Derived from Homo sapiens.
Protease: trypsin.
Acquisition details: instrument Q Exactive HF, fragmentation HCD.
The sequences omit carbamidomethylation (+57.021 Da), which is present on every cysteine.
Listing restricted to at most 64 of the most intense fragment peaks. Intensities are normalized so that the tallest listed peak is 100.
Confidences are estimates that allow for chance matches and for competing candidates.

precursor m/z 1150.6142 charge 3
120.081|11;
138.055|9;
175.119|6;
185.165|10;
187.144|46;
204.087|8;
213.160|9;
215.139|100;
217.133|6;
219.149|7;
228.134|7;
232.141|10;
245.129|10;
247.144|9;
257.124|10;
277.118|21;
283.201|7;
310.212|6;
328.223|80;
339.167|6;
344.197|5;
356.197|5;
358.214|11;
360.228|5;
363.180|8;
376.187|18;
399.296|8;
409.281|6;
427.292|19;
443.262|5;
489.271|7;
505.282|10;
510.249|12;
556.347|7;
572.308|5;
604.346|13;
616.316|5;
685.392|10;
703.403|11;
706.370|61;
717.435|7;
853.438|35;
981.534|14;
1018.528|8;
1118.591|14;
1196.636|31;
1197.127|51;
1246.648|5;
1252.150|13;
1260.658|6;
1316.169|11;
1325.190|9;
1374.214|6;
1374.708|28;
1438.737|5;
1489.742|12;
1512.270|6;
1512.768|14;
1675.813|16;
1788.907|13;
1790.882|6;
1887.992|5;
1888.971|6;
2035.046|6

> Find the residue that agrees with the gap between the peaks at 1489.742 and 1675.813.
Gap of 186.071 observed, consistent with residue mass 186.079 for tryptophan (W).

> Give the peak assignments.
ion	m/z
y1	175.119
y2	232.141
y3	363.180
y4	510.249
y6	706.370
y7	853.438
y8	981.534
y9	1118.591
y10	1246.648
y11	1374.708
y12	1489.742
y13	1675.813
y14	1788.907
y16	2035.046
y20^2+	1260.658
y22^2+	1374.214
y23^2+	1438.737
y24^2+	1512.270
b2	215.139
b3	328.223
b4	427.292
b6	703.403
y20-NH3^2+	1252.150
y21-NH3^2+	1316.169
b3-H2O	310.212
b4-H2O	409.281
b5-H2O	556.347
b6-H2O	685.392
a2	187.144
a4	399.296
int(LV-CO)	185.165
int(LV)	213.160
int(PF-CO)	217.133
int(VF-CO)	219.149
int(VQ)	228.134
int(PF)	245.129
int(VF)	247.144
int(QQ)	257.124
int(FE)	277.118
int(FPV)	344.197
int(PFL)	358.214
int(LVF)	360.228
int(VFE)	376.187
int(LVFE)	489.271
int(PFLF)	505.282
int(PFLFV)	604.346
int(PFLFVL)	717.435
imm F	120.081
y24^2+ isotope	1512.768

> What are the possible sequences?
TLLVFEVQQPFLFVLWDQQHKFPVFMGR
Probability correct: 99%
Close rivals: n/a

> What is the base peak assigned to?
The m/z 215.139 peak is b2, meaning the first 2 residues (TL), charge 1+.